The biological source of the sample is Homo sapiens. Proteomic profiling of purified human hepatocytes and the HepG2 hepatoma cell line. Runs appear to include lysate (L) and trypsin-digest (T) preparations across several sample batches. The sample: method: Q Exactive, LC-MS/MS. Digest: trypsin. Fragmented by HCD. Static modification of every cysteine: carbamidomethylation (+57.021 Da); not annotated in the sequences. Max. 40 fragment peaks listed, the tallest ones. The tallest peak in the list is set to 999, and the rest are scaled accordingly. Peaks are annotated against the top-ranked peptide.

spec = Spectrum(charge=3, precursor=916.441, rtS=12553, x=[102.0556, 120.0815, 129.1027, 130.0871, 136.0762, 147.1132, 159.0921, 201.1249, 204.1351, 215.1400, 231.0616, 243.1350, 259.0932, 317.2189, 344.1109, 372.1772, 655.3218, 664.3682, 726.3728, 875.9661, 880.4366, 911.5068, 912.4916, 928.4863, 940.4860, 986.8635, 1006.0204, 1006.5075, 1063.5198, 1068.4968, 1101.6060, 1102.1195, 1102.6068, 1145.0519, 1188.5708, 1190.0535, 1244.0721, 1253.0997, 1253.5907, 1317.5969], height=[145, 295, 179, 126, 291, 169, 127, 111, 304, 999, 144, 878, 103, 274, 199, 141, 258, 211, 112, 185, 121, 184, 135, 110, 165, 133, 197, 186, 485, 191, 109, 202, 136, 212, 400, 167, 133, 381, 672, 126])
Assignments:
  147.1132 y1 +K
  204.1351 y2 +G
  317.2189 y3 +L
  664.3682 y6 +AFE
  880.4366 y8 +TD
  1068.4968 y10 +GM
  726.3728 y13^2 +RNL
  875.9661 y16^2 +SVL
  940.4860 y17^2 +E
  1063.5198 y19^2 +DM
  1145.0519 y20^2 +Y
  1188.5708 y21^2 +S
  1253.0997 y22^2 +E
  243.1350 b2 +LE
  372.1772 b3 +E
  129.1027 y1-H2O
  130.0871 y1-NH3
  1244.0721 y22-H2O^2
  215.1400 a2
  259.0932 int. EE
  102.0556 Imm-E
  120.0815 Imm-F
  136.0762 Imm-Y
  1253.5907 y22^2+i
Top hit: LEESYDMESVLRNLGMTDAFELGK
Assignment confidence: 0.99
Modifications: none
Elemental formula: C118H187N29O42S2
Bond coverage: 13 of 23
Precursor neutral mass: 2746.301 Da
Order taken from the database: L1-E2, D6-M7, S9-L11, R12-L14, G15-M16, T17-D18, A19-E21